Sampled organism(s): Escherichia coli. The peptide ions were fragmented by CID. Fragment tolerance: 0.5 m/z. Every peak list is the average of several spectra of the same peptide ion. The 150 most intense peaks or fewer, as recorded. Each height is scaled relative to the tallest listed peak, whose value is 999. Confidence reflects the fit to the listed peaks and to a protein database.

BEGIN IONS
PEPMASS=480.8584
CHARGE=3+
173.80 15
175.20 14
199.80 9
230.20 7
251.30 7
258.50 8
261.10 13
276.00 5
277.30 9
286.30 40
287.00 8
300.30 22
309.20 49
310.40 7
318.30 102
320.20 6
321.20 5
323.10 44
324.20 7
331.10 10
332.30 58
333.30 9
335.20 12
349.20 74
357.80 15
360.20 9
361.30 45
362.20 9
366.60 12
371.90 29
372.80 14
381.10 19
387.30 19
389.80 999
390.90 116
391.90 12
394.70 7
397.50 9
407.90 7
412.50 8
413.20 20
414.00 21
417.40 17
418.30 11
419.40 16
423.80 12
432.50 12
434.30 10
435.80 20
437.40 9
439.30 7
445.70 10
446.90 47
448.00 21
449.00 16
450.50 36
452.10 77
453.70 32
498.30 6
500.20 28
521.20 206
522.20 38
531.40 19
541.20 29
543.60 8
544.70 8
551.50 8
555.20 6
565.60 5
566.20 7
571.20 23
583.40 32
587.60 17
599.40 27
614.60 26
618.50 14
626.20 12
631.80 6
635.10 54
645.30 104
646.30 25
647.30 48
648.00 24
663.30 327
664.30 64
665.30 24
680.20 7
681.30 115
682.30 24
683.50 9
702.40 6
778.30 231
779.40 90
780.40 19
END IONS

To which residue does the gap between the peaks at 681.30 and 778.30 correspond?
The step is 97.00; proline (P) has residue mass 97.05 and matches it.

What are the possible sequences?
1. M(ox)QHSYPC(cam)C(cam)WR - confident, 99%

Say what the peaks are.
  361.30 y2+
  521.20 y3+
  681.30 y4+
  778.30 y5+
  389.80 y5++
  583.40 y8++
  647.30 y9++
  500.20 b4+
  645.30 b5-H2O+
  663.30 b5+ or y4-H2O+
  362.20 y2+ M+1
  522.20 y3+ M+1
  682.30 y4+ M+1
  779.40 y5+ M+1

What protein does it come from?
Isoleucine--tRNA ligase (ileS, P00956), residues 399 to 408.

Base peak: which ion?
That peak, m/z 389.80, is y5++: the last 5 residues (PCCWR), charge 2+.

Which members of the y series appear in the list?
y2, y3, y4, y5, y8 and y9.

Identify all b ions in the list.
b4.